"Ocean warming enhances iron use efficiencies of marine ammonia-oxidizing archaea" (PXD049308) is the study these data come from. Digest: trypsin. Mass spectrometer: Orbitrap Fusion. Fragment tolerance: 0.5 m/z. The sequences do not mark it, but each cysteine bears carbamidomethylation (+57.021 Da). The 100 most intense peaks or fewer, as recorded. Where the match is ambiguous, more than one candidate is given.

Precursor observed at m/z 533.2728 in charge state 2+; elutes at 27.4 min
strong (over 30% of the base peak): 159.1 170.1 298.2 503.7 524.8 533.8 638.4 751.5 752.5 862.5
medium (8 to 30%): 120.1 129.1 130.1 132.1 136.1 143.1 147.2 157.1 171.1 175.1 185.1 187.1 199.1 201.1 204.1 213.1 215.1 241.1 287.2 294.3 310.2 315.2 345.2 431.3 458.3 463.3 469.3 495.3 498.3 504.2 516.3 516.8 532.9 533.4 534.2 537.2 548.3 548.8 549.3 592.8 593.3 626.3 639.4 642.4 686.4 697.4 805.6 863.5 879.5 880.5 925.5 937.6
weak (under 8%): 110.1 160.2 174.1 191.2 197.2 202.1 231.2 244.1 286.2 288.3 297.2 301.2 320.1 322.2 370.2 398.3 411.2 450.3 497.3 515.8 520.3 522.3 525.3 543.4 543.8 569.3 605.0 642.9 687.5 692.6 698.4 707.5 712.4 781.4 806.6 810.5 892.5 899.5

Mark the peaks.
- y1, 147.2
- y2, 294.3
- y4, 537.2
- y5, 638.4
- y6, 751.5
- y7, 879.5
- b2, 315.2
- y4-NH3, 520.3
- y7-NH3, 862.5
- b2-H2O, 297.2
- b2-NH3, 298.2
- b3-NH3, 411.2
- b5-NH3, 626.3
- a2, 287.2
- imm. F, 120.1
- y5 iso1, 639.4
- y6 iso1, 752.5
- y7-NH3 iso1, 863.5

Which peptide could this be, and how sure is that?
1) WQITNEFK [99%]

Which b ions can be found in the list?
b2.

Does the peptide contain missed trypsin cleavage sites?
It has none.

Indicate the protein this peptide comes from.
Coenzyme Q-binding protein COQ10 START domain-containing protein (Nmar_0188, A9A1W3), residues 93 to 100.

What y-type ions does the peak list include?
y1, y2, y4, y5, y6 and y7.